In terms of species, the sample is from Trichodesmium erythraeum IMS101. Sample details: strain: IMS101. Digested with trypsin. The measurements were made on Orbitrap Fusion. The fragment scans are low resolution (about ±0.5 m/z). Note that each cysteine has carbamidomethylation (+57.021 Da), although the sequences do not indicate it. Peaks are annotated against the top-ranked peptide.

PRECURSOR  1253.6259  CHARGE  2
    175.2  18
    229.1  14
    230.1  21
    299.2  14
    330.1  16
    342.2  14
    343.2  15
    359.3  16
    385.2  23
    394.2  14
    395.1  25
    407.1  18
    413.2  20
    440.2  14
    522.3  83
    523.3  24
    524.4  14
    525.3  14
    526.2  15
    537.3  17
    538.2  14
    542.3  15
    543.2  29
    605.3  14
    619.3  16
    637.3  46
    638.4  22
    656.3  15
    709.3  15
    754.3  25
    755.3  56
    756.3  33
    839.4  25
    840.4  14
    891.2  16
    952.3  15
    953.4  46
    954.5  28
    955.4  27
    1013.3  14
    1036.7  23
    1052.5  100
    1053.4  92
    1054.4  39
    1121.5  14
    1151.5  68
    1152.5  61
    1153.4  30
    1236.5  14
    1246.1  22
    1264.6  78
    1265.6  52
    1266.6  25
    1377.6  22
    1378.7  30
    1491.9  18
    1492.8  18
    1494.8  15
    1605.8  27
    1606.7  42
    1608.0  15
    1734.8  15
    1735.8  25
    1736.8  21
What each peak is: y1 = 175.2, b2 = 230.1, b3-18 = 299.2, y3-17 = 342.2, y3 = 359.3, b4-17 = 413.2, y4 = 522.3, y4 isotope = 523.3, b5-17 = 542.3, y5-18 = 619.3, y5 = 637.3, y5 isotope = 638.4, b6-17 = 656.3, b7-18 = 754.3, b7-17 = 755.3, b7-17 isotope = 756.3, y7 = 839.4, y7 isotope = 840.4, y8 = 953.4, y8 isotope = 954.5, y9 = 1052.5, y10 = 1151.5, y10 isotope = 1152.5, y11 = 1264.6, y11 isotope = 1265.6, y12 = 1377.6, y14 = 1605.8, y15 = 1734.8
Best hit: QTSIENVENNILVVNSDDYALR [99%]
Mods: none
Monoisotopic mass: 2505.2347 Da
Precursor mass error: +1.0 ppm
Residues the ladder does not order: Q1-T2, S3-V7, S16-D17, A20-L21